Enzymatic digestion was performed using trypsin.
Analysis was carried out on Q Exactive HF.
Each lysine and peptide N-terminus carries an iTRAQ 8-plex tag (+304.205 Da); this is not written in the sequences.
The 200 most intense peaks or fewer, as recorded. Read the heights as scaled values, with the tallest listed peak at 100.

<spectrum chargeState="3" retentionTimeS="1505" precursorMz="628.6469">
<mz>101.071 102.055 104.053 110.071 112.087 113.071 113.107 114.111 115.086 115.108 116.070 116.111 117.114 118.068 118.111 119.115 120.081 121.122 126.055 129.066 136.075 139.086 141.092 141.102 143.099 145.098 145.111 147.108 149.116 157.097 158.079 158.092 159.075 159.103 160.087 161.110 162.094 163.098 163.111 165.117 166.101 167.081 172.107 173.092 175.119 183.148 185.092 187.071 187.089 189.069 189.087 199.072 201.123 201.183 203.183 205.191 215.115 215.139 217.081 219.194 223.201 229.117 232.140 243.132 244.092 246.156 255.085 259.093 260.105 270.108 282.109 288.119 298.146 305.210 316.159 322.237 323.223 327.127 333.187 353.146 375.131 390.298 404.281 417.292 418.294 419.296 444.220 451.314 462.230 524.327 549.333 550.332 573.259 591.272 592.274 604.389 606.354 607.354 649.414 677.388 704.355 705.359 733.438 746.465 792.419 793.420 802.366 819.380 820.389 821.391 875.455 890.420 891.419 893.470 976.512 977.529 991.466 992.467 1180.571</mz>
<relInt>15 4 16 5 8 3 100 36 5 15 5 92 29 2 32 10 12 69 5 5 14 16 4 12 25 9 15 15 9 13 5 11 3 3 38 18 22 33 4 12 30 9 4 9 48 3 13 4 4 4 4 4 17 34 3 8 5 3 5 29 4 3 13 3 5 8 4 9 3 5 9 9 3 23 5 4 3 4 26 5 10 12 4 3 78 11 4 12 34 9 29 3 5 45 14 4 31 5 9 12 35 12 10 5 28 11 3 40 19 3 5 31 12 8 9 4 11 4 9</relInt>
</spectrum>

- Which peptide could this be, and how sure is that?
  IMGADTTADLEETGR
Conf.: very high

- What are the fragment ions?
    113.107 reporter
  116.111 reporter
  418.294 b1
  121.122 reporter
  175.119 y1
  591.272 y5
  819.380 y7
  114.111 reporter
  704.355 y6
  462.230 y4
  118.111 reporter
  606.354 b3
  890.420 y8
  117.114 reporter
  549.333 b2
  792.419 b5
  333.187 y3
  305.210 tag ion
  820.389 y7+i
  201.123 internal-DL-CO
  104.053 imm M
  101.071 internal-GA-CO
  115.108 reporter
  592.274 y5+i
  232.140 y2
  891.419 y8+i
  705.359 y6+i
  390.298 a1
  677.388 b4
  158.092 y1-NH3
  419.296 b1+i
  793.420 b5+i
  991.466 y9
  375.131 internal-MGAD
  119.115 reporter
  173.092 internal-TA
  288.119 internal-ADT
  145.098 internal-TA-CO
  976.512 b7-H2O
  1180.571 b9
  259.093 internal-EE
  893.470 b6
  112.087 imm R-NH3
  607.354 b3+i
  875.455 b6-H2O
  573.259 y5-H2O
  129.066 internal-GA
  215.115 y2-NH3
  217.081 internal-DT
  316.159 y3-NH3
  244.092 internal-GAD
  270.108 internal-ADT-H2O
  444.220 y4-H2O
  102.055 imm E
  992.467 y9+i
  189.069 internal-MG
  187.071 internal-AD
  189.087 internal-DT-CO
  199.072 internal-DT-H2O
  243.132 internal-LE
  550.332 b2+i
  802.366 y7-NH3
  821.391 y7+2i
  215.139 internal-LE-CO
  159.075 internal-TG
  260.105 internal-MGA
  229.117 internal-DL

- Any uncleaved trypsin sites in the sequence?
  Missed sites: 0.

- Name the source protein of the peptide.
  ATP synthase subunit alpha (A0A3Q1G4F0), residues 60 to 74.